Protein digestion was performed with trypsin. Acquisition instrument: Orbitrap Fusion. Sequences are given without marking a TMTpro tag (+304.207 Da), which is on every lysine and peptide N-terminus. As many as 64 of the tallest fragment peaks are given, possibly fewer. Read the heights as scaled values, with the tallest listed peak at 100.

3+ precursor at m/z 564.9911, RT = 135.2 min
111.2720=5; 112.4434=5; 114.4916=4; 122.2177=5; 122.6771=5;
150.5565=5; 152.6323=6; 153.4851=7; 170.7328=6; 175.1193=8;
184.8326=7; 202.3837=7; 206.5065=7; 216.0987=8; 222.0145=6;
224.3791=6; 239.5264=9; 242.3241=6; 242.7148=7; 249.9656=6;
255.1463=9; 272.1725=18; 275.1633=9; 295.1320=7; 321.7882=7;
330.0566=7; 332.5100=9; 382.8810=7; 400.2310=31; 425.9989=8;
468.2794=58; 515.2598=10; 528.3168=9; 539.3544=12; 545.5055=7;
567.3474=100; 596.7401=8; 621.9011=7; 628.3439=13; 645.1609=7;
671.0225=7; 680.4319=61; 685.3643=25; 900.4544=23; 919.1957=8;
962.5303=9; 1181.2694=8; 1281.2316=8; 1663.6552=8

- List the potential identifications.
  YVIISQGLDQPR
Estimated confidence: 0.99

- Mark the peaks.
  * 175.1193 = y1
* 216.0987 = internal-SQ
* 255.1463 = y2-NH3
* 272.1725 = y2
* 400.2310 = y3
* 468.2794 = b1
* 515.2598 = y4
* 539.3544 = a2
* 567.3474 = b2
* 628.3439 = y5
* 680.4319 = b3
* 685.3643 = y6
* 900.4544 = y8

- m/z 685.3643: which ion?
  It is y6 at m/z 685.3643: the last 6 residues (GLDQPR), charge 1+.

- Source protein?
  Low-density lipoprotein receptor-related protein 1B (Lrp1b, Q9JI18), residues 1988 to 1999.